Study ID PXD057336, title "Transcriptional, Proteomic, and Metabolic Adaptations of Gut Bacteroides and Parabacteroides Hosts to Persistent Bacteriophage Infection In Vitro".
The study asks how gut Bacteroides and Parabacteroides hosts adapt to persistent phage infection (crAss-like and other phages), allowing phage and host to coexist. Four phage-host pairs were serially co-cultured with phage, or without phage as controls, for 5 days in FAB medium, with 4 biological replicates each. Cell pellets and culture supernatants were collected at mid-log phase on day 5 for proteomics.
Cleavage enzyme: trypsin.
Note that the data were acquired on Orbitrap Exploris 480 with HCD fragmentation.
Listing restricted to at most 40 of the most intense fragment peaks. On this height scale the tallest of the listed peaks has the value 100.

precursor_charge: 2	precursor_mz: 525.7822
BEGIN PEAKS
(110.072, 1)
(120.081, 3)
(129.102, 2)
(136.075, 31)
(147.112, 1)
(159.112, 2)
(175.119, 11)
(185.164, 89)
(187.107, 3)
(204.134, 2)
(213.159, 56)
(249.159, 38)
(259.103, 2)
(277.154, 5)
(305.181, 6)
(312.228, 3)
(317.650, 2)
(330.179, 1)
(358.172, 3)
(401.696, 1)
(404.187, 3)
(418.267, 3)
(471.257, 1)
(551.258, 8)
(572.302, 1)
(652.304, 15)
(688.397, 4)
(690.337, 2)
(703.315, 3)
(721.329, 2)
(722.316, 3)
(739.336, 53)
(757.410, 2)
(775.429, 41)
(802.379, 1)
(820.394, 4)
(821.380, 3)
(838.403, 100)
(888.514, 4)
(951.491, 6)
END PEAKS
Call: VIVSTFNDR
Estimated confidence: almost certain, 99%
Close rivals: none
Formula: C46H75N13O15 | Theoretical neutral mass: 1049.5506 Da | Precursor error: -0.7 ppm | Backbone bonds with an ion: 7 of 8 | Residues the ladder does not order: N7-D8
Assignments:
120.081: F immonium
159.112: internal VS-CO
175.119: y1+
185.164: a2+
187.107: internal VS
213.159: b2+
312.228: b3+
317.650: y5-H2O++
404.187: y3+
551.258: y4+
652.304: y5+
721.329: y6-H2O+
722.316: y6-NH3+
739.336: y6+
820.394: y7-H2O+
821.380: y7-NH3+
838.403: y7+
951.491: y8+
Further peaks fit a co-eluting peptide: YISGNVLTGK (2+), giving y1+ 147.112, y2+ 204.134, b2+ 277.154, y3+ 305.181, y4+ 418.267, y7+ 688.397, y8+ 775.429, y9+ 888.514